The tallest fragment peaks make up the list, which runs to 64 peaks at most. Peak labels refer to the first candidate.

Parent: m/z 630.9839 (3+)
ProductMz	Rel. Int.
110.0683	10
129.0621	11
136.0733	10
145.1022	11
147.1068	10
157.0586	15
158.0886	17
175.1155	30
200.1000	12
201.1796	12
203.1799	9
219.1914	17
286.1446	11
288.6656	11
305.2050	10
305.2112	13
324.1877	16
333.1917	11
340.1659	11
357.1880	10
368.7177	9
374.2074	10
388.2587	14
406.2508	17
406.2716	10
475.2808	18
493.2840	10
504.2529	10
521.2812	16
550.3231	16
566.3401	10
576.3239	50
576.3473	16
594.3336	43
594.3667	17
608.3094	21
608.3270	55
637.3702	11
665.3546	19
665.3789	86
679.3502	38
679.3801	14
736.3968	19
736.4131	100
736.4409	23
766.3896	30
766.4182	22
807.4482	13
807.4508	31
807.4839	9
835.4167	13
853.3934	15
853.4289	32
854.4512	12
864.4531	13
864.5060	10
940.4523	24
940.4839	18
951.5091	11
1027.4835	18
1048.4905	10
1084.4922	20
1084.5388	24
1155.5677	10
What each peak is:
ion	m/z
y1	175.1155
y3	374.2074
y4	521.2812
y5	608.3094
y6	679.3502
y7	766.3896
y8	853.4289
y9	940.4523
y10	1027.4835
y11	1084.4922
b2	493.2840
b3	594.3336
b4	665.3789
b5	736.4131
b6	807.4508
b8	951.5091
y3-NH3	357.1880
y4-NH3	504.2529
y8-H2O	835.4167
b2-H2O	475.2808
b3-H2O	576.3239
a3	566.3401
tag ion	305.2112
Suggested sequence: [iTRAQ8plex]-TSTAAAGSSSSASFAQR, probability 0.99
Modified residues: an iTRAQ 8-plex tag on the N-terminus; Matched intensity: 52%; Bonds covered: 14 of 16; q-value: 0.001; Neutral mass: 1889.930 Da; Specificity: one end was not made by the enzyme

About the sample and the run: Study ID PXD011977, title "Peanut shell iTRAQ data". Taxon: Arachis hypogaea. The sample: run type: fraction series; material: shell; extract: high-pH reversed-phase peptide fraction; itraq channels: mixed treatment conditions. Enzymatic digestion was performed using trypsin. The mass spectrometer was TripleTOF 5600.